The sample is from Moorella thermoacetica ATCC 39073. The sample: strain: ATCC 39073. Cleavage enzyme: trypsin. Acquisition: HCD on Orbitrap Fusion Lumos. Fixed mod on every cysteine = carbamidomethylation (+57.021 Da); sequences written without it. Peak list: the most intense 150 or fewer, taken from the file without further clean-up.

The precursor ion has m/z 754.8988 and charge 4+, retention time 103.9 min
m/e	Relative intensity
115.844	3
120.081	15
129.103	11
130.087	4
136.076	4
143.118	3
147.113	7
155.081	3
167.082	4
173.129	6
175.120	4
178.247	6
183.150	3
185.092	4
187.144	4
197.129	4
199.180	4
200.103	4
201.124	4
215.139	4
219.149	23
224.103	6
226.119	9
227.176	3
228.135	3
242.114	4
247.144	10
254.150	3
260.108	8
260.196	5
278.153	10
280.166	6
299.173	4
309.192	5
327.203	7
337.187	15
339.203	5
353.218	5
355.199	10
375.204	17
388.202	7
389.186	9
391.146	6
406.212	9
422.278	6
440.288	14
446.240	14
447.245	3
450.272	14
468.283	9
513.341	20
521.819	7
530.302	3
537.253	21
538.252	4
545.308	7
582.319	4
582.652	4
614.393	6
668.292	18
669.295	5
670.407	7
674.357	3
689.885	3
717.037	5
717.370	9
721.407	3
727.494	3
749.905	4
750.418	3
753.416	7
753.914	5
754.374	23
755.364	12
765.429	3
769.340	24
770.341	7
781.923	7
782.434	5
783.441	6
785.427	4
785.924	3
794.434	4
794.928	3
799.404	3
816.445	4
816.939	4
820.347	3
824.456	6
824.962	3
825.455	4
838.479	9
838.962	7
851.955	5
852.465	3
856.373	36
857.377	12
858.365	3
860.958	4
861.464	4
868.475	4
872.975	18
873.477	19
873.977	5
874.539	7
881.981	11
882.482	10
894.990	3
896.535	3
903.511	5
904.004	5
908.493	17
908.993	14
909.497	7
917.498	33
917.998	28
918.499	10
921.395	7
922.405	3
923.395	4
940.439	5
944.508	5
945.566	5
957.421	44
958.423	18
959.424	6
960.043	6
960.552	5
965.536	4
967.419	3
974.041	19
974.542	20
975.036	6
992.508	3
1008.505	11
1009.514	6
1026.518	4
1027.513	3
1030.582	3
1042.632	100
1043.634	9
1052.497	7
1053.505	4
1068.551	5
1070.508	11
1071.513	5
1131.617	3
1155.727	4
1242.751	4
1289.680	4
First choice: FVQAVEEHKPQLVGISALLTSTMMQMK - almost certain
Elemental formula: C133H222N34O39S3
Error: +2.2 ppm
Explained intensity: 54%
Neutral mass: 3015.566 Da
Order not shown by the fragments: F1-V2, E7-K9, P10-G14, I15-S16
Fragment assignments:
mz,ion
120.081,immonium F
129.103,y1-H2O
130.087,y1-NH3
147.113,y1
173.129,int(IS-CO)
187.144,int(LT-CO)
197.129,int(LT-H2O)
199.180,int(LL-CO)
200.103,int(QA)
201.124,int(IS)
215.139,int(LT)
219.149,a2
226.119,int(PQ)
227.176,int(LL)
228.135,int(VQ)
247.144,b2
260.108,int(MQ)
278.153,y2
299.173,int(VQA)
339.203,int(PQL)
375.204,b3
388.202,y3-H2O
389.186,y3-NH3
391.146,int(MMQ)
406.212,y3
446.240,b4
447.245,b4 iso1
537.253,y4
538.252,y4 iso1
545.308,b5
668.292,y5
669.295,y5 iso1
674.357,b6
769.340,y6
770.341,y6 iso1
781.923,b14++
856.373,y7
857.377,y7 iso1
872.975,b16-H2O++
873.477,b16-H2O++ iso1
873.977,b16-H2O++ iso2
881.981,b16++
882.482,b16++ iso1
908.493,b17-H2O++
908.993,b17-H2O++ iso1
909.497,b17-H2O++ iso2
917.498,b17++
917.998,b17++ iso1
918.499,b17++ iso2
957.421,y8
958.423,y8 iso1
959.424,y8 iso2
965.536,b18-NH3++
974.041,b18++
974.542,b18++ iso1
975.036,b18++ iso2
1030.582,b19++
1052.497,y9-H2O
1053.505,y9-H2O iso1
1068.551,b9
1070.508,y9
1071.513,y9 iso1
Likely co-fragmented peptide: IGPSLPAFLTPGVLK/2 at m/z 755.46, with y2 260.196, b4 355.199, b5 468.283, y5 513.341, b8 783.441, y8 874.539, y10 1042.632, y12 1242.751